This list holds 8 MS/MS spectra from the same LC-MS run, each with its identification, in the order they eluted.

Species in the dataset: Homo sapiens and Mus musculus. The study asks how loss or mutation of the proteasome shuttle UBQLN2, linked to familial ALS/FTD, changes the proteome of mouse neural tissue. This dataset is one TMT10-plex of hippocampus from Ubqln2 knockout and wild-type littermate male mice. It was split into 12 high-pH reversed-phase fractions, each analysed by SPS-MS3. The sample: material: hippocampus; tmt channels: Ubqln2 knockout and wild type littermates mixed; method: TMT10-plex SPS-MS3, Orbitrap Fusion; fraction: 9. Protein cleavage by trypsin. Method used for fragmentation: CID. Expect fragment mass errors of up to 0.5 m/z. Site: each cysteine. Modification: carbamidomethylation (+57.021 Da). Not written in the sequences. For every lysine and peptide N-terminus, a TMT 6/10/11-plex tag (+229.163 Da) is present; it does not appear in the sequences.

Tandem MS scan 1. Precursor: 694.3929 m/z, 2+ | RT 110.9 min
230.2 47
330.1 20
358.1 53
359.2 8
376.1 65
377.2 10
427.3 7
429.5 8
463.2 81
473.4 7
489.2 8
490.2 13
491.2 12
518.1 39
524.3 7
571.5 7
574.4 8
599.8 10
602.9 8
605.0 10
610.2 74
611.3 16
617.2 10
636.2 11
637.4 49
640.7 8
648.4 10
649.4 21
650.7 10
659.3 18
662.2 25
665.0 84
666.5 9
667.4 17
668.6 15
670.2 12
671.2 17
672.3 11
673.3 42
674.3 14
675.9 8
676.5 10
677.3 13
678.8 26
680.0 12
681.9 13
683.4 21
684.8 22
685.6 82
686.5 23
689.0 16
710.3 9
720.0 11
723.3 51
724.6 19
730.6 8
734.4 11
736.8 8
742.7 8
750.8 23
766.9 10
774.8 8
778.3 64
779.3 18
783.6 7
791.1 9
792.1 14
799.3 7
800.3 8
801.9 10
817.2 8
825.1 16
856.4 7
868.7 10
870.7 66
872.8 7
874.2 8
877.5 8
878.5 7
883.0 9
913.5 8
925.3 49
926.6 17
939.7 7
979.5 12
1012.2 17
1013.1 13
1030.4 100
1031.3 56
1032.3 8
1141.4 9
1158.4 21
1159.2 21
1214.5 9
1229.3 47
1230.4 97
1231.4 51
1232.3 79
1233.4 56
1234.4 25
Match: QCFLFSK (prob. 0.98)
Precursor error: -1.6 ppm; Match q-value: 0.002; Order taken from the database: none
Assigned peaks:
330.1,a1
358.1,b1
359.2,b1 13C
376.1,y1
377.2,y1 13C
463.2,y2
490.2,a2
518.1,b2
610.2,y3
611.3,y3 13C
685.6,precursor-H2O^2
723.3,y4
778.3,b4
779.3,b4 13C
925.3,b5
1030.4,y6
1031.3,y6 13C

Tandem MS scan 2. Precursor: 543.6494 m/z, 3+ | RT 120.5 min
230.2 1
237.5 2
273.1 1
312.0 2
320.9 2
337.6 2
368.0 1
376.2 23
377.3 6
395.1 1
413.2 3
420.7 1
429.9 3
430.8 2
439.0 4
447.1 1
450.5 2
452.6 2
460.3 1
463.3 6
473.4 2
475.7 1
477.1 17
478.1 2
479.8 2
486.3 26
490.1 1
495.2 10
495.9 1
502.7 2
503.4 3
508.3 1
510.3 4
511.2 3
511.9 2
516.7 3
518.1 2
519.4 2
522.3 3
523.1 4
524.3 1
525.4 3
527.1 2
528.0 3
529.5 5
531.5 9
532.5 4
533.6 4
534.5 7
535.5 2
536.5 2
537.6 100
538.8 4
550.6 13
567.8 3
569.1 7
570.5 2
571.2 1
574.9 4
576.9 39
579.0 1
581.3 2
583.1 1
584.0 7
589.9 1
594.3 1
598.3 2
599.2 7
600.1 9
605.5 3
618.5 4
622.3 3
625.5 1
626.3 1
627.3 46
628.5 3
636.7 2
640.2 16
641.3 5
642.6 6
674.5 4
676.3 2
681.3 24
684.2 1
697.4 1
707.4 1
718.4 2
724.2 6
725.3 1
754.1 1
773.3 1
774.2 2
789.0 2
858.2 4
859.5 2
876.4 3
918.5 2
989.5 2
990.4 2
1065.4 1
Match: VM[+15.9949]EALSLYTK (prob. 0.99)
Precursor error: +0.2 ppm; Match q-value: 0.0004; Order taken from the database: V1-S6
Assigned peaks:
376.2,y1
477.1,y2
478.1,y2 13C
486.3,b7-H2O^2
495.2,b7^2
537.6,precursor-H2O^3
576.9,b8^2
622.3,y3-H2O
627.3,b9^2
640.2,y3
641.3,y3 13C
876.4,b6

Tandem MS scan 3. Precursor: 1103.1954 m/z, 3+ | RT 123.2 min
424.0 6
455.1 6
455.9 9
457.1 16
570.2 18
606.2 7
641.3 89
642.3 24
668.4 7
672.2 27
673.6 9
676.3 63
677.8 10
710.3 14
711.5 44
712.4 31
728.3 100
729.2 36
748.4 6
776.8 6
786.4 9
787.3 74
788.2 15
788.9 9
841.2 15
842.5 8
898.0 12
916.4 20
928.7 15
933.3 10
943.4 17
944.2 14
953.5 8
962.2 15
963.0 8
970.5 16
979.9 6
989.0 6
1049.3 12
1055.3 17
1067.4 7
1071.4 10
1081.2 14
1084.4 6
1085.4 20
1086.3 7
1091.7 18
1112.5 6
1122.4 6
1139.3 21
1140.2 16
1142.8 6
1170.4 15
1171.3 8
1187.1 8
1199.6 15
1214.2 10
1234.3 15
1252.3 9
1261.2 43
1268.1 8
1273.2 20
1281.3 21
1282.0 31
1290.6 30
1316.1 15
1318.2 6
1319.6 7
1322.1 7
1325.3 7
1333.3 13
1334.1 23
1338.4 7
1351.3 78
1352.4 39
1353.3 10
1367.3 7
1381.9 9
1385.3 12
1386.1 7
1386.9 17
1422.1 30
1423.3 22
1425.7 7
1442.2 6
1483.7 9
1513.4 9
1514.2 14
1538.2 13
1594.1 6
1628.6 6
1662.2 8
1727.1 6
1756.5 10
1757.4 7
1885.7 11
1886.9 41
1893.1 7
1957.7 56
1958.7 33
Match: LETVDPGGGGSWGADQEAPDPNSLSPSPQGR (prob. 0.99)
Precursor error: +1.6 ppm; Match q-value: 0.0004; Order taken from the database: L1-V4, P6-G10, P19-D20, P21-S23, P26-S27, P28-R31
Assigned peaks:
457.1,y4
570.2,y11^2
641.3,y6
642.3,y6 13C
672.2,b4
676.3,y13^2
728.3,y7
729.2,y7 13C
776.8,y15^2
787.3,b5
788.2,b5 13C
898.0,y17^2
933.3,y18^2
943.4,b17^2
962.2,y19^2
1055.3,b9 or y20^2
1085.4,b20^2
1112.5,b10
1122.4,y11-NH3
1139.3,y11
1140.2,y11 13C
1199.6,b11
1234.3,b23^2
1261.2,y26^2
1290.6,b24^2
1334.1,b25^2
1628.6,b15
1885.7,b17

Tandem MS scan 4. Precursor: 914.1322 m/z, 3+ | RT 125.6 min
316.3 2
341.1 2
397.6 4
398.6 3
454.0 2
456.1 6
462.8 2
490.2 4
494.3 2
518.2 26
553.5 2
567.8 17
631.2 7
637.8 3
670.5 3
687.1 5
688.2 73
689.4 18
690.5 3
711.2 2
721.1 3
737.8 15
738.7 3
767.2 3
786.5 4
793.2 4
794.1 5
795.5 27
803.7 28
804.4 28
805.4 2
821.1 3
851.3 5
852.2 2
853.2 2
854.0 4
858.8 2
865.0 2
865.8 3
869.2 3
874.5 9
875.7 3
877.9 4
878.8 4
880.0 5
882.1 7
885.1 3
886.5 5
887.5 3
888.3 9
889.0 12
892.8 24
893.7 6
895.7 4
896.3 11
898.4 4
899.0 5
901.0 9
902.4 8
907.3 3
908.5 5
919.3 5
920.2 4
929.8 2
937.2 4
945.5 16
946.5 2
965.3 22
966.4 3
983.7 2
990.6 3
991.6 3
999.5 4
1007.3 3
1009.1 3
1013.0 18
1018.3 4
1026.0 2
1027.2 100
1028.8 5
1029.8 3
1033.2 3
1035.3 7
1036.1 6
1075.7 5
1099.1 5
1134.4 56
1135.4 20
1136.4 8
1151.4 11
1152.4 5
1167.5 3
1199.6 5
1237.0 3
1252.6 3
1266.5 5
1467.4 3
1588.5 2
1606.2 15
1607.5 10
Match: TYHYLQVPQDDWGGYPTGGK (prob. 0.99)
Precursor error: +1.8 ppm; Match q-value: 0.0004; Order taken from the database: T1-Y2, Y4-L5, P8-D10, P16-T17, G18-K20
Assigned peaks:
490.2,y3
494.3,b2
518.2,b6^2
567.8,b7^2
631.2,b3
688.2,y5
737.8,b10^2
795.5,b11^2
803.7,y13^2
851.3,y6
852.2,y6 13C
853.2,y14^2
888.3,b12^2
907.3,b5
945.5,b14^2
965.3,y8
966.4,y8 13C
1027.2,b15^2
1035.3,b6
1036.1,b6 13C
1134.4,b7
1135.4,b7 13C
1151.4,y9
1152.4,y9 13C
1266.5,y10

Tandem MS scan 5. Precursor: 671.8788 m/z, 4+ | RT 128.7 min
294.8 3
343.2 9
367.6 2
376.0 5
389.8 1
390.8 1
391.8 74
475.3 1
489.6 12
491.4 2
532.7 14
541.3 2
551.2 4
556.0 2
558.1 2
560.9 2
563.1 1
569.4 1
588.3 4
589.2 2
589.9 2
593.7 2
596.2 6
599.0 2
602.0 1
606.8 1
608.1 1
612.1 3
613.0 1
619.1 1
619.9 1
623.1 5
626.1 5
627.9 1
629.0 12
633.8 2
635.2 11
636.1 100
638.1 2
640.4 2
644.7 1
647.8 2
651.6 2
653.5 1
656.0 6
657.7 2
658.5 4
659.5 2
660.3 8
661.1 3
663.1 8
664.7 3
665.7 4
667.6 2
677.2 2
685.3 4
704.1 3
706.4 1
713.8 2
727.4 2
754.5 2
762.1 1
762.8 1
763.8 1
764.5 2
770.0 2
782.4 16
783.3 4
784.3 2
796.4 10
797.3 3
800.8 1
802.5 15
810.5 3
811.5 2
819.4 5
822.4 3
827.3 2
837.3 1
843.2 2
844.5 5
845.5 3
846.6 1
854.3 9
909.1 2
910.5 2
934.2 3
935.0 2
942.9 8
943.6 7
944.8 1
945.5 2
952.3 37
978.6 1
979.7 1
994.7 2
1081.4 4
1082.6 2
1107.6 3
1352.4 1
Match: LPPASTPTSPSSPGLSPVPPPDK (prob. 0.99)
Precursor error: +0.8 ppm; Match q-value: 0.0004; Order taken from the database: P2-T6, P7-S9, P10-L15, P17-V18, P21-K23
Assigned peaks:
294.8,y3^2
343.2,b1
391.8,y5^2
489.6,y7^2
588.3,y3
589.2,y3 13C
685.3,y4
782.4,y5
783.3,y5 13C
796.4,b6
797.3,b6 13C
802.5,y14^2
810.5,b15^2
854.3,b16^2
952.3,b18^2
1081.4,b9
1082.6,b9 13C

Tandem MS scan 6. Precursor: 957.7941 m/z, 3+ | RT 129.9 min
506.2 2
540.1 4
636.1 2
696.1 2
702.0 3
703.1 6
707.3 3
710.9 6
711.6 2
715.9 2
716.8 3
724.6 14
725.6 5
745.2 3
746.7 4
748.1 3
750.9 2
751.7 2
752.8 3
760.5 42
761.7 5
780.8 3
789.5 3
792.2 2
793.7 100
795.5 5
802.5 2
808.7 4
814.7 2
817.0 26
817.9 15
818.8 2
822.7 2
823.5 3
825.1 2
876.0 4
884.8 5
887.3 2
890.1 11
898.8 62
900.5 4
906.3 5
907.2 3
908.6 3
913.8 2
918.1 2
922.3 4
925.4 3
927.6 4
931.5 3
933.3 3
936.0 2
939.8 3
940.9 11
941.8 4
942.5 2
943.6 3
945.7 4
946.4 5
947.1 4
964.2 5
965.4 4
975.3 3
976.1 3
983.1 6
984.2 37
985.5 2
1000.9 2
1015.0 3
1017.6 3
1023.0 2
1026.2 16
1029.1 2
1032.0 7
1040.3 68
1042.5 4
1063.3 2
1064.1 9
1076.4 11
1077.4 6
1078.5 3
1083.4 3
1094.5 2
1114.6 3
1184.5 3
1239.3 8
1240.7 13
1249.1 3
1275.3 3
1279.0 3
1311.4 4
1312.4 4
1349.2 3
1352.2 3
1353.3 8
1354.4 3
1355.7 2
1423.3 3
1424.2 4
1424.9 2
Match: CDENSTFNNHALYLGLPCCK (prob. 0.99)
Precursor error: +1.7 ppm; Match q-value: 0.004; Order taken from the database: C1-N4, S5-F7, L14-G15, P17-K20
Assigned peaks:
724.6,b10^2
748.1,b4
760.5,b11^2
817.0,b12^2
890.1,b13-NH3^2
898.8,b13^2
906.3,y5
907.2,y5 13C
1040.3,b16^2
1076.4,y7
1077.4,y7 13C
1083.4,b7
1311.4,b9
1312.4,b9 13C

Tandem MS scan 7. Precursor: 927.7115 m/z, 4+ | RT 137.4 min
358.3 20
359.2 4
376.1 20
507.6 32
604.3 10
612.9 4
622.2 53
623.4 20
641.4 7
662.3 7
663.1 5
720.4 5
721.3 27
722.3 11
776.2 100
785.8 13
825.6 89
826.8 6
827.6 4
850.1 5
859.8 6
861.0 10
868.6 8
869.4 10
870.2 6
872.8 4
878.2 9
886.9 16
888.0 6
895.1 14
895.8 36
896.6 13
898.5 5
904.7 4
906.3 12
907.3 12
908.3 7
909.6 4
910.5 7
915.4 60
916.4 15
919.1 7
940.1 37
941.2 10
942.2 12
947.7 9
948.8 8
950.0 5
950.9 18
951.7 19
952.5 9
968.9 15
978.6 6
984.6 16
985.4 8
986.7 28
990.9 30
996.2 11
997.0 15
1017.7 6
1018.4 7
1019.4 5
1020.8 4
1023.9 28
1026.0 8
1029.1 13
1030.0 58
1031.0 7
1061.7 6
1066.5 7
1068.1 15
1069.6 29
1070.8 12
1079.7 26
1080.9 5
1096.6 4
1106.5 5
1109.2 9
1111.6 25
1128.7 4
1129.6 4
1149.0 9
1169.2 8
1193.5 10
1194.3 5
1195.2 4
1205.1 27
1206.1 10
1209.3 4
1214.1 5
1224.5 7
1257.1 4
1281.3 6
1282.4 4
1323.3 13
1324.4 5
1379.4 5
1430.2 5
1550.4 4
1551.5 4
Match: QPPSAQTGLDVQVVSAAGDSGTMSQDTEVDMK (prob. 0.99)
Precursor error: +2.6 ppm; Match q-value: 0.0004; Order taken from the database: P2-D10, Q12-V13, G21-T22, S24-Q25, T27-E28
Assigned peaks:
358.3,b1
376.1,y1
507.6,y2
604.3,y3-H2O
622.2,y3
641.4,y9^2
721.3,y4
722.3,y4 13C
776.2,b13^2
785.8,y12^2
825.6,b14^2
886.9,y14^2
895.8,b16-H2O^2
915.4,y15^2
940.1,b17^2
950.9,y16^2
951.7,y6
968.9,b18^2
986.7,y17^2
1026.0,b19^2
1030.0,y18^2
1066.5,y7
1069.6,b20^2
1079.7,y19^2
1149.0,b22^2
1193.5,y21^2
1205.1,b23-H2O^2
1214.1,b23^2
1224.5,b10

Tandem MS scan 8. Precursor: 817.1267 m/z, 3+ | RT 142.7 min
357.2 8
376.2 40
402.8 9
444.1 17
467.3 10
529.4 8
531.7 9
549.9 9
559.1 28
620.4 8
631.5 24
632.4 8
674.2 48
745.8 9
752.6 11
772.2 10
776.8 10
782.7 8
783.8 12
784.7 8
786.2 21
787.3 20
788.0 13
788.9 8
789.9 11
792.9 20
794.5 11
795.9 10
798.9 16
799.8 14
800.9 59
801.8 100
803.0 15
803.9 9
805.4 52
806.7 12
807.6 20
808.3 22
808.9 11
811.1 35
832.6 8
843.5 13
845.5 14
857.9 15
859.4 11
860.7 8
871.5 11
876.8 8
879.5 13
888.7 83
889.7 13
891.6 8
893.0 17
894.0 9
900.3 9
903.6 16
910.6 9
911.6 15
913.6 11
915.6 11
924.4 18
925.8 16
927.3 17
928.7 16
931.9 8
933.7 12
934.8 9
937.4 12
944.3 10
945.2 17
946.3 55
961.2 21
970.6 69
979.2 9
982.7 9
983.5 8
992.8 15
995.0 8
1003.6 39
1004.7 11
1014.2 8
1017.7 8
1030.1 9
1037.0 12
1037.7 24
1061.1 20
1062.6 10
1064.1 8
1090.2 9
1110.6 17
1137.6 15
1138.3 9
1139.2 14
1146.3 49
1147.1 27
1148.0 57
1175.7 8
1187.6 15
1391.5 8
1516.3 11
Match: VDDDLGTIESLEEAKK (prob. 0.99)
Precursor error: +0.6 ppm; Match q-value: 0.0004; Order taken from the database: L5-T7, E13-K15
Assigned peaks:
376.2,y1
444.1,b2
467.3,y4^2
559.1,b3
674.2,b4
811.1,precursor-H2O^3
888.7,y12^2
927.3,b7-H2O
933.7,y4
934.8,y4 13C
945.2,b7
946.3,y13^2
1003.6,y14^2
1037.7,b15^2
1061.1,y15^2
1062.6,y5
1175.7,y6
1187.6,b9
1391.5,y8